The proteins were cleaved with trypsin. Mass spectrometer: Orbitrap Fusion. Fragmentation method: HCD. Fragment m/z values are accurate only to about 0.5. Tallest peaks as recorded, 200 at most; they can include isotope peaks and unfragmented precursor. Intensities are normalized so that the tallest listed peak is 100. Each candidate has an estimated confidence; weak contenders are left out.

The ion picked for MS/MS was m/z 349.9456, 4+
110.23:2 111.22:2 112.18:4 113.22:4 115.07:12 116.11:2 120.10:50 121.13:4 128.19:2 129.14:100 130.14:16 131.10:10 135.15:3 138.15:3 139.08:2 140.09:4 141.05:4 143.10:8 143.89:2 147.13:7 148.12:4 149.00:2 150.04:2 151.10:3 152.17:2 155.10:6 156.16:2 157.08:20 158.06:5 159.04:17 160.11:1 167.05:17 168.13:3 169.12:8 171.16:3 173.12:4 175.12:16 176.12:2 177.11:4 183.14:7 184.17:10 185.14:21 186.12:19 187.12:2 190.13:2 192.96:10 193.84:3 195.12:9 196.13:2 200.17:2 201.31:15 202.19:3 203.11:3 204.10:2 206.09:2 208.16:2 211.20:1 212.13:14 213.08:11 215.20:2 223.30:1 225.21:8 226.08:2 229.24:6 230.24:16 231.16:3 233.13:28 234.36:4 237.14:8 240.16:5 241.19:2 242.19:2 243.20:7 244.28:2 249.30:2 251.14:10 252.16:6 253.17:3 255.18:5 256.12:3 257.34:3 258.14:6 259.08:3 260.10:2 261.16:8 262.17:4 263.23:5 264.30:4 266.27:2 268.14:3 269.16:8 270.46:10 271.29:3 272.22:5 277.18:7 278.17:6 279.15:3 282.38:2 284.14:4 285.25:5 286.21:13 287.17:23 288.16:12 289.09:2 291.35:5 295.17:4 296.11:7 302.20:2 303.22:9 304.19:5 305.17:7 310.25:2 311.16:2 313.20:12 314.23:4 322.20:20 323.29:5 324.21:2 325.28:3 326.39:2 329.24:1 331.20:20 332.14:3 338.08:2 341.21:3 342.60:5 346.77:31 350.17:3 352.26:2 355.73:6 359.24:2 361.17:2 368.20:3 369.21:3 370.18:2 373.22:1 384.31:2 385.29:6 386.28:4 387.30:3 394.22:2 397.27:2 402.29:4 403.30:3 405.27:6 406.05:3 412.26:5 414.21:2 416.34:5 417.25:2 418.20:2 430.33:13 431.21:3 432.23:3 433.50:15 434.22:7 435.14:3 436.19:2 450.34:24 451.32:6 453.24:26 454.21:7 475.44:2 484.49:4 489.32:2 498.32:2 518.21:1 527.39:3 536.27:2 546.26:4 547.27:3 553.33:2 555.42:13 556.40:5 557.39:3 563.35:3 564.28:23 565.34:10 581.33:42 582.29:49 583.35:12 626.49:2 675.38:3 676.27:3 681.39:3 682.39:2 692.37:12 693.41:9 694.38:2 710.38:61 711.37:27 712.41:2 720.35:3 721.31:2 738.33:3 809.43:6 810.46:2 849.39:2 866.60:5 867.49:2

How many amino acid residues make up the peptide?
12 residues.

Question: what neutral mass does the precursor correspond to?
1395.753 Da, where the mass equals 4 times (m/z − 1.00728).

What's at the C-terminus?
K, that is, lysine.

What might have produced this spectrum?
KTTVTGVEMFRK
Match probability: 99%

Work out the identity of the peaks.
y1 (147.13), y2 (303.22), y3 (450.34), y4 (581.33), y5 (710.38), y6 (809.43), b2 (230.24), b3 (331.20), b4 (430.33), y1-18 (129.14), y4-17 (564.28), y5-18 (692.37), b2-18 (212.13), b3-18 (313.20), imm F (120.10), b4 13C (431.21), y3 13C (451.32), y4-17 13C (565.34), y5 13C (711.37), y6 13C (810.46)

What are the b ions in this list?
b2, b3 and b4.

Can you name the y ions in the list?
y1, y2, y3, y4, y5 and y6.

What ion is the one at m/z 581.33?
m/z 581.33 is y4: the last 4 residues (MFRK), charge 1+.